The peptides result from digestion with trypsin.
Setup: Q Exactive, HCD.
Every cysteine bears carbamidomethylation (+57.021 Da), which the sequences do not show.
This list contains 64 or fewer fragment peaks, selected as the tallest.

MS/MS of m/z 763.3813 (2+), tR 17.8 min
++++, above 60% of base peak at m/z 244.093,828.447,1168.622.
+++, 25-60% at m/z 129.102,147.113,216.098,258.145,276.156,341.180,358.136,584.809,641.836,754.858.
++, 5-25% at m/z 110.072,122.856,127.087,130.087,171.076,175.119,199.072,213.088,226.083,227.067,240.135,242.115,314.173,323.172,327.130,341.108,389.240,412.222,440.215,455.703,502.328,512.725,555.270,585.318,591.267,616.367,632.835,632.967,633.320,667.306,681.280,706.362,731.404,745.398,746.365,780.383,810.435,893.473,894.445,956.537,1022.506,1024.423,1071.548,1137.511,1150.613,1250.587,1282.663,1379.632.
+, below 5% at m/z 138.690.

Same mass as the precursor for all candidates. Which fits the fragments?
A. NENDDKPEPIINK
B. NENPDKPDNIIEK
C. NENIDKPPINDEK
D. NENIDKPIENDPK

Option B, NENPDKPDNIIEK. Matches among the b and y ions: 9 for A, 22 for B, 11 for C and 9 for D.

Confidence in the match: 0.99
Explained peaks:
147.113,y1
276.156,y2
389.240,y3
502.328,y4
616.367,y5
731.404,y6
828.447,y7
956.537,y8
1071.548,y9
1168.622,y10
584.809,y10^2+
1282.663,y11
641.836,y11^2+
706.362,y12^2+
244.093,b2
358.136,b3
455.703,b8^2+
1024.423,b9
512.725,b9^2+
1137.511,b10
1250.587,b11
1379.632,b12
129.102,y1-H2O
130.087,y1-NH3
258.145,y2-H2O
810.435,y7-H2O
1150.613,y10-H2O
632.835,y11-H2O^2+
633.320,y11-NH3^2+
226.083,b2-H2O
227.067,b2-NH3
341.108,b3-NH3
681.280,b6-NH3
216.098,a2
754.858,precursor-NH3^2+
213.088,int(PD)
327.130,int(NPD)
341.180,int(PDK)
440.215,int(PDNI)
667.306,int(PDKPDN)